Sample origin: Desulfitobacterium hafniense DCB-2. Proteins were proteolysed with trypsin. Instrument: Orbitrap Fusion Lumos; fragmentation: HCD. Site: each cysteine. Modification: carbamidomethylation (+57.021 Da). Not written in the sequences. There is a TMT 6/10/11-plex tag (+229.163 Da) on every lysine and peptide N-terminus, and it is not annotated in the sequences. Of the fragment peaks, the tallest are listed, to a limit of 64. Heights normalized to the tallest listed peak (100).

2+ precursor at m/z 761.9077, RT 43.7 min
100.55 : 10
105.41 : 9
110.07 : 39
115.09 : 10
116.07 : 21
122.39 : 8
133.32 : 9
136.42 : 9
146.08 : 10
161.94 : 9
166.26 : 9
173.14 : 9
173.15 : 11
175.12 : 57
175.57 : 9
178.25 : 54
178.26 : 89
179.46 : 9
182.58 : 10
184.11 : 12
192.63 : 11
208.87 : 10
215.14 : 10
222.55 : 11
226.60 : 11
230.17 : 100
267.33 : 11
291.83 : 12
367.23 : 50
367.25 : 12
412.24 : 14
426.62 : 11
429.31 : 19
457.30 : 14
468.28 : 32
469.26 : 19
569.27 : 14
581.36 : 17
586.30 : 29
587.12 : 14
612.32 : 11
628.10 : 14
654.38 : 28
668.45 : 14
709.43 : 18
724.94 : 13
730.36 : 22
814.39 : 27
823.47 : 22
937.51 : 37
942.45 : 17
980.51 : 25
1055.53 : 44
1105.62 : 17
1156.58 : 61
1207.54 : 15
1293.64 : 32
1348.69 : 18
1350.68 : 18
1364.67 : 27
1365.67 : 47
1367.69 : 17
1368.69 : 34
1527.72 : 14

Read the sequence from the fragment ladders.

A neutral mass of 1521.801 Da follows from the precursor at m/z 761.9077 with charge 2+.

In the y series, reading runs from the C-terminus and begins at water plus a proton (19.018):
y1 175.12: +156.10 = R
y? 586.30: +411.18 = a gap that this step does not resolve
y? 814.39: +228.09 = a gap that may be M + P, or N + N (this step gives no order)
y? 942.45: +128.06 = Q
y? 1055.53: +113.08 = L/I
y? 1156.58: +101.05 = T
Remainder from the last y ion to MH+: 366.23 = H with the terminal +229.16

From a start of one proton (1.007), the b ions read from the N-terminal end:
b1 367.23: +366.22 = H with the terminal +229.16
b2 468.28: +101.05 = T
b3 581.36: +113.08 = L/I
b4 709.43: +128.07 = Q
b? 823.47: +114.04 = a gap consistent with N, or G + G
b? 937.51: +114.04 = N
b? 1105.62: +168.11 = a gap that this step does not resolve
b? 1348.69: +243.07 = a gap that may be D + Q, or E + N (this step gives no order)
From the final b ion to the whole peptide (MH+ minus water): 156.11 = R

Reading, N- to C-terminus: HTLQ<gap 114.04>N<gap 168.11><gap 243.07>R (unresolved stretches are given as masses). L is written for L/I.

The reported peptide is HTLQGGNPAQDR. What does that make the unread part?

The gap of 114.04 is GG, calculated 114.043.
The gap of 168.11 is PA, calculated 168.090.
The gap of 243.07 is QD, calculated 243.086.
Peptide mass: 1521.785 Da (calculated).

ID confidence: 0.99
Matched peaks:
y1: 175.12
y5: 586.30
y8: 814.39
y9: 942.45
y10: 1055.53
y11: 1156.58
b1: 367.23
b2: 468.28
b3: 581.36
b4: 709.43
b6: 823.47
b6 2+: 412.24
b7: 937.51
b7 2+: 469.26
b9: 1105.62
b11: 1348.69
y5-NH3: 569.27
Imm-H: 110.07
tag ion: 230.17